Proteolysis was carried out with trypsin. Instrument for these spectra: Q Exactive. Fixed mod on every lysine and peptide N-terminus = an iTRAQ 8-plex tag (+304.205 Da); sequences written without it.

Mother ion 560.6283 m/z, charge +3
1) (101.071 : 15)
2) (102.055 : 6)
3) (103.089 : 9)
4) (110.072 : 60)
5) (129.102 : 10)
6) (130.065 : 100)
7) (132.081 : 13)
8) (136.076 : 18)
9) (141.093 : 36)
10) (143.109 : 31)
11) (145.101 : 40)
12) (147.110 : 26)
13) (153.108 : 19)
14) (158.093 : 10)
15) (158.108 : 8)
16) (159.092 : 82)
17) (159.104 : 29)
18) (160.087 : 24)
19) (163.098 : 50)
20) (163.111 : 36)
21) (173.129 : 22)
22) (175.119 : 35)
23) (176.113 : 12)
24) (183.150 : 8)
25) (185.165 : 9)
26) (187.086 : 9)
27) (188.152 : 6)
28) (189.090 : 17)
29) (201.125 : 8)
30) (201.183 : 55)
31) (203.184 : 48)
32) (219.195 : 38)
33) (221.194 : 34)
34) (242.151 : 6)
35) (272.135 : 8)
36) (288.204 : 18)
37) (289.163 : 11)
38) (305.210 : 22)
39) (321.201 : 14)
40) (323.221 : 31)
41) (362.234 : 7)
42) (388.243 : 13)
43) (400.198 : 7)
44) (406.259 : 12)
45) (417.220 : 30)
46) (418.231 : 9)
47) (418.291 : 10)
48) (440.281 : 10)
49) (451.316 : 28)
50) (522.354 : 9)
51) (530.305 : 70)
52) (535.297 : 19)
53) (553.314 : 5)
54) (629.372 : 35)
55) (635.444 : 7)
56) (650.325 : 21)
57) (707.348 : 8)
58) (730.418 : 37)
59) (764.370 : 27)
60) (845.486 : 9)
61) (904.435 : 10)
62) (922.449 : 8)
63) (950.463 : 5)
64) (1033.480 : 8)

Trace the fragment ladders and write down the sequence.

The precursor appears at m/z 560.6283 with charge 3+; its neutral mass is 1678.863 Da.

From a start of water plus a proton (19.018), the y ions read from the C-terminal end:
y1 175.119: +156.101 = R
y2 289.163: +114.044 = N
y3 417.220: +128.057 = Q
y4 530.305: +113.085 = L/I
y5 629.372: +99.067 = V
y6 730.418: +101.046 = T
From the final y ion to the full peptide (MH+): 949.45 = an open gap

The b ladder begins at 1.007 (a proton) and is read from the N-terminus:
b1 406.259: +405.252 = T with the terminal +304.21
b2 535.297: +129.038 = E
b3 650.325: +115.028 = a gap consistent with D
b4 707.348: +57.023 = G
b5 764.370: +57.022 = G
b6 950.463: +186.093 = W

Together the steps give TE[gap 115.028]GGWTVLQNR, with each open stretch written as its mass. Any L could be I.

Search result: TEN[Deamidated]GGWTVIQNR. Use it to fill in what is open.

115.028 = N[Deamidated] (calculated 115.027)
Peptide mass: 1678.858 Da (calculated).

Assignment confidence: 0.99
Labelled peaks: 101.071 = Imm-Q; 102.055 = Imm-E; 158.093 = y1-NH3; 159.092 = Imm-W; 175.119 = y1; 272.135 = y2-NH3; 289.163 = y2; 305.210 = cleaved tag; 400.198 = y3-NH3; 406.259 = b1; 417.220 = y3; 530.305 = y4; 535.297 = b2; 629.372 = y5; 650.325 = b3; 707.348 = b4; 730.418 = y6; 764.370 = b5; 922.449 = a6; 950.463 = b6; 1033.480 = b7-H2O